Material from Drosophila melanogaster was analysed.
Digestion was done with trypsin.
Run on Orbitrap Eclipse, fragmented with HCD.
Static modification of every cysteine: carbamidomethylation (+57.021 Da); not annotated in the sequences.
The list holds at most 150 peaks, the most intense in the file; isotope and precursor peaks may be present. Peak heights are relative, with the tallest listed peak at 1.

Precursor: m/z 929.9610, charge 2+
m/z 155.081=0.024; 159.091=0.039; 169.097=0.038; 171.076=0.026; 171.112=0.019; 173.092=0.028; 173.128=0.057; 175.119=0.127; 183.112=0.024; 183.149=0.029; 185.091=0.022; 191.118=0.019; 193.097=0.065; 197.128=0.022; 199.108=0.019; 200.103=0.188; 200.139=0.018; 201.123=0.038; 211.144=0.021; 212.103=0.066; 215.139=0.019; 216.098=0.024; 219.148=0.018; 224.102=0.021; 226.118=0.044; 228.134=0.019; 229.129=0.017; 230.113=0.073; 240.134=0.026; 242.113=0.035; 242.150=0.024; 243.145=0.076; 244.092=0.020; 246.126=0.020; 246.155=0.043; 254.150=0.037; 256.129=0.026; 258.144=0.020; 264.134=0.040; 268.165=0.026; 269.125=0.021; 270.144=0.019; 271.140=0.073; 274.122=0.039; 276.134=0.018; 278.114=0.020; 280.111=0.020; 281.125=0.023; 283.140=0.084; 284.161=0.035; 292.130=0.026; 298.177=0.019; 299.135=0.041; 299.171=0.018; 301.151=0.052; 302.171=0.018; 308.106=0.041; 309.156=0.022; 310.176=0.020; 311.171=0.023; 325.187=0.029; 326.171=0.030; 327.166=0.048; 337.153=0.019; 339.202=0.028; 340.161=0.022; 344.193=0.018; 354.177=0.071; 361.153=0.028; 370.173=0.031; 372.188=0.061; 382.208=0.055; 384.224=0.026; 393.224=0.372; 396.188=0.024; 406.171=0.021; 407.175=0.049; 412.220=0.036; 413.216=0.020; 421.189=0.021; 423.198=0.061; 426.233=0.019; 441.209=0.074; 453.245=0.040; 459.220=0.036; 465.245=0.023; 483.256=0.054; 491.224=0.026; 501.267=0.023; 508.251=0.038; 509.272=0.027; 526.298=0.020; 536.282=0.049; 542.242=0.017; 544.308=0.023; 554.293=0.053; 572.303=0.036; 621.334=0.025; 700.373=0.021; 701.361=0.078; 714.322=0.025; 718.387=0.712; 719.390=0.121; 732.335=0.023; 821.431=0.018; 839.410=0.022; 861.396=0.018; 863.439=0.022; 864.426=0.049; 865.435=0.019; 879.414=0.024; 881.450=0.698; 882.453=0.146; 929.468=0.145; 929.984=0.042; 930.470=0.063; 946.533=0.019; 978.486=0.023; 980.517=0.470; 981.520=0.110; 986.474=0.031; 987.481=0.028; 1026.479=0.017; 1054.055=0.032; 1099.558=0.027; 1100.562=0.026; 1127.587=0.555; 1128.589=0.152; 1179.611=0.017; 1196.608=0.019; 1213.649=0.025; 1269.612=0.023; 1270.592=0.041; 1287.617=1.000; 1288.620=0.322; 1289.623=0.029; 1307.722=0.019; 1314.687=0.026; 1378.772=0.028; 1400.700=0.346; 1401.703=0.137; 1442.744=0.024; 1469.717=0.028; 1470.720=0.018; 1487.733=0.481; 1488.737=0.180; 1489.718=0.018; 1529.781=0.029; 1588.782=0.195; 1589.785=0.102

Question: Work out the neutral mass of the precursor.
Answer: 1857.907 Da; that is (m/z − 1.00728) times 2.

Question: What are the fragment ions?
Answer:
175.119	y1 +R
246.155	y2 +A
393.224	y3 +F
508.251	y4 +D
621.334	y5 +L
718.387	y6 +P
881.450	y7 +Y
980.517	y8 +V
1127.587	y9 +F
1287.617	y10 +C
1400.700	y11 +L
1487.733	y12 +S
1588.782	y13 +T
200.103	b3 +AAG
271.140	b4 +A
372.188	b5 +T
459.220	b6 +S
572.303	b7 +L
732.335	b8 +C
229.129	y2-NH3
491.224	y4-NH3
700.373	y6-H2O
701.361	y6-NH3
863.439	y7-H2O
864.426	y7-NH3
1269.612	y10-H2O
1270.592	y10-NH3
1469.717	y12-H2O
354.177	b5-H2O
441.209	b6-H2O
554.293	b7-H2O
714.322	b8-H2O
861.396	b9-H2O
243.145	a4
344.193	a5
544.308	a7
155.081	internal-AT-H2O
173.092	internal-AT
173.128	internal-SL-CO
183.112	internal-SL-H2O
183.149	internal-PL-CO
201.123	internal-SL
211.144	internal-PL
212.103	internal-GAT-H2O
230.113	internal-GAT
246.126	internal-LC-CO
274.122	internal-LC
280.111	internal-CF-CO
284.161	internal-TSL-H2O
301.151	internal-AGAT
302.171	internal-TSL
308.106	internal-CF
326.171	internal-PLD
361.153	internal-SLC
407.175	internal-CFV
421.189	internal-LCF
719.390	y6 iso1
865.435	y7-NH3 iso1
882.453	y7 iso1
981.520	y8 iso1
1128.589	y9 iso1
1288.620	y10 iso1
1289.623	y10 iso2
1401.703	y11 iso1
1470.720	y12-H2O iso1
1488.737	y12 iso1
1589.785	y13 iso1

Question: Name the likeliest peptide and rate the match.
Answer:
1) AAGATSLCFVYPLDFAR [secure, 99%]

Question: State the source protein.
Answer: ADP,ATP carrier protein (sesB, Q26365), residues 137 to 153; number of other genes with the same peptide: 1.